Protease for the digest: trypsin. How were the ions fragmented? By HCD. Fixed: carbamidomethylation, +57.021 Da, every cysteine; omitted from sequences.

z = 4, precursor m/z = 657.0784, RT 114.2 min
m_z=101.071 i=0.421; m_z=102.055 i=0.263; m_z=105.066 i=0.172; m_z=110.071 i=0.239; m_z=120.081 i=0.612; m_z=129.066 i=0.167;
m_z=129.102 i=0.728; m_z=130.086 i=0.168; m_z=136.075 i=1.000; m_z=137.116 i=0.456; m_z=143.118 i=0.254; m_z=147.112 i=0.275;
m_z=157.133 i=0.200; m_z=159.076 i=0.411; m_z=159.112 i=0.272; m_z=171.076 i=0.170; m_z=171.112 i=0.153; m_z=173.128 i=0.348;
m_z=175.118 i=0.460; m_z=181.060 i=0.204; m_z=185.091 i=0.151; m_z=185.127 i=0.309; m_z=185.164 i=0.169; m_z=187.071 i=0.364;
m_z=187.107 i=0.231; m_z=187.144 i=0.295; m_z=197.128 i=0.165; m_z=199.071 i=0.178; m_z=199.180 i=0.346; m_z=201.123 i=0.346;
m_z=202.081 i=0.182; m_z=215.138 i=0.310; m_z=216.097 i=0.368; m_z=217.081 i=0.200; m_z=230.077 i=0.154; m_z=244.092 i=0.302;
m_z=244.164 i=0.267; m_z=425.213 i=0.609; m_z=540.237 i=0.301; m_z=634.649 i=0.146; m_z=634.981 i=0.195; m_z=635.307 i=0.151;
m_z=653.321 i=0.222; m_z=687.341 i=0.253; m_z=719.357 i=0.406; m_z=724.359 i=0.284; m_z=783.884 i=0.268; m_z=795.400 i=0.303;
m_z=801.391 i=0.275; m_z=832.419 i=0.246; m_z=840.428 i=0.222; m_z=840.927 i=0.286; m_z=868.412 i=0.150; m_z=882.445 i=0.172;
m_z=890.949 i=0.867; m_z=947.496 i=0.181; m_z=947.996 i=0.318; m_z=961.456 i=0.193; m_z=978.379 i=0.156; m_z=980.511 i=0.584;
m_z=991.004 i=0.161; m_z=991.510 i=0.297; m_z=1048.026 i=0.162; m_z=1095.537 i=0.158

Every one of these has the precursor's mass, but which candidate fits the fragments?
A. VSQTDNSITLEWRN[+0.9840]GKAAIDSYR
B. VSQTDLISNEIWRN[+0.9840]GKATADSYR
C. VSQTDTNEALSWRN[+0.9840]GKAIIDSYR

Chosen: A (VSQTDNSITLEWRN[+0.9840]GKAAIDSYR).

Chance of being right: 0.99
Identified fragments: 136.075 immonium Y; 890.949 y15 2+; 425.213 y3; 980.511 y9; 175.118 y1; 101.071 immonium Q; 719.357 y12 2+; 947.996 y16 2+ iso1; 795.400 y7; 540.237 y4; 991.510 y17 2+ iso1; 840.927 y14 2+ iso1; 724.359 y6; 159.112 a2; 783.884 y13 2+; 102.055 immonium E; 187.107 b2; 840.428 y14 2+; 653.321 y5; 634.981 b17 3+ iso1; 947.496 y16 2+; 882.445 y15-NH3 2+; 1048.026 y18 2+; 991.004 y17 2+; 1095.537 y10; 635.307 y5-H2O; 634.649 b17 3+